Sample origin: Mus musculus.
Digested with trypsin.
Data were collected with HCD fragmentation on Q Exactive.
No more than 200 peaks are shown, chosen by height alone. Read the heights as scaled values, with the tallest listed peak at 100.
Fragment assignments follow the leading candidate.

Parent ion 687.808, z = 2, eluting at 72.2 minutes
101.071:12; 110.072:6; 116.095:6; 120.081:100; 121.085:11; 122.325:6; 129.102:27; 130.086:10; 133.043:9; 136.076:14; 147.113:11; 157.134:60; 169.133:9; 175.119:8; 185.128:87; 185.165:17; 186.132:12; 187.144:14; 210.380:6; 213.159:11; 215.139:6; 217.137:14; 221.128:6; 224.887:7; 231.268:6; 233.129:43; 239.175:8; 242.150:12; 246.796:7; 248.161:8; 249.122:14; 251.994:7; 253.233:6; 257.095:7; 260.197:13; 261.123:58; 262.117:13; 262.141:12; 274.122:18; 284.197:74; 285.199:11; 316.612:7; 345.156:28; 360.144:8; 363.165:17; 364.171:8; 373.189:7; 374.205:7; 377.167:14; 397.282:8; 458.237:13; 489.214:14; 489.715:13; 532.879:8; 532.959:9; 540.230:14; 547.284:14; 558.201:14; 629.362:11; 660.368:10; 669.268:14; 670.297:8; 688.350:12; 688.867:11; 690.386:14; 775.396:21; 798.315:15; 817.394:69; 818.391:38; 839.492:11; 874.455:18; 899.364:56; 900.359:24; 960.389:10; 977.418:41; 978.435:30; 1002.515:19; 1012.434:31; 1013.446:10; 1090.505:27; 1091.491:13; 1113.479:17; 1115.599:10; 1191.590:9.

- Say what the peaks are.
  [(147.113, "y1"), (262.141, "y2"), (377.167, "y3"), (540.230, "y4"), (669.268, "y5"), (798.315, "y6"), (899.364, "y7"), (1012.434, "y8"), (262.117, "b3"), (363.165, "b4"), (1113.479, "b10"), (129.102, "y1-H2O"), (130.086, "y1-NH3"), (360.144, "y3-NH3"), (345.156, "b4-H2O"), (458.237, "b5-H2O"), (120.081, "immonium F"), (136.076, "immonium Y"), (121.085, "immonium F 13C"), (364.171, "b4 13C"), (1013.446, "y8 13C")]

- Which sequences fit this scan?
  GGFTLTEEYDDK (secure, 99%)

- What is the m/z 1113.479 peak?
  m/z 1113.479 is b10: the first 10 residues (GGFTLTEEYD), charge 1+.

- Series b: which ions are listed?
  b3, b4 and b10.

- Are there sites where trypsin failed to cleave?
  Count: 0.